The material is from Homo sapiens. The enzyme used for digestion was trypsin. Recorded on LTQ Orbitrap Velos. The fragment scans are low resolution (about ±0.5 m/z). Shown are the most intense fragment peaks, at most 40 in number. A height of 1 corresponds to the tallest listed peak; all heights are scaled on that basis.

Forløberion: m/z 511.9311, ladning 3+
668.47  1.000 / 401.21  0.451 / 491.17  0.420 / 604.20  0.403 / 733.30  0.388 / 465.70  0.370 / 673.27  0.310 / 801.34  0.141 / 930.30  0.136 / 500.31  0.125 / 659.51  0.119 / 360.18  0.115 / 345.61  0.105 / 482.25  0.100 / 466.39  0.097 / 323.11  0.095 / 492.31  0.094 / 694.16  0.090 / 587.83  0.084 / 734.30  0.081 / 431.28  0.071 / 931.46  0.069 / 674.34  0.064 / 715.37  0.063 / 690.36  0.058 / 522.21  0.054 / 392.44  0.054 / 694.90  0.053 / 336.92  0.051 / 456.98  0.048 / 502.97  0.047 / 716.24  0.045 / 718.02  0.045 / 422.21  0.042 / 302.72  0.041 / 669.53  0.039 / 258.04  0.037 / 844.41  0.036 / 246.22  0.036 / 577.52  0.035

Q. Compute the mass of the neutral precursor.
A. Mass (neutral) 1532.771 Da, computed as (m/z − 1.00728) × 3.

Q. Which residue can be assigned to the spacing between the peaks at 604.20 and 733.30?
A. The residue matching the gap of 129.10 is glutamate (E), residue mass 129.04.

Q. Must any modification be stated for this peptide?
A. Yes, it bears cyclisation to pyroglutamate on the N-terminus.

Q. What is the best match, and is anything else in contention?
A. (-17.03)-QLREYQELMNVK (almost certain, 99%)

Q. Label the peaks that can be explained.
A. 401.21 b6(2+) | 491.17 y4 | 604.20 y5 | 733.30 y6 | 465.70 b7(2+) | 673.27 b5 | 801.34 b6 | 930.30 b7 | 360.18 y3 | 482.25 a4 | 492.31 y4+i | 694.16 b11(2+) | 587.83 b9(2+) | 734.30 y6+i | 431.28 y7(2+) | 931.46 b7+i | 674.34 b5+i | 715.37 y6-18 | 522.21 b8(2+) | 422.21 y7-18(2+) | 302.72 y5(2+)

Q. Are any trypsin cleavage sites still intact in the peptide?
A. Yes, 1: after R3.

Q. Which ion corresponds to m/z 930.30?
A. That peak, m/z 930.30, is b7: the first 7 residues (QLREYQE), charge 1+.

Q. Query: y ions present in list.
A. y3, y4, y5, y6 and y7.

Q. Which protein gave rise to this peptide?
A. Keratin, type II cytoskeletal 8 (KRT8, P05787), residues 370 to 381.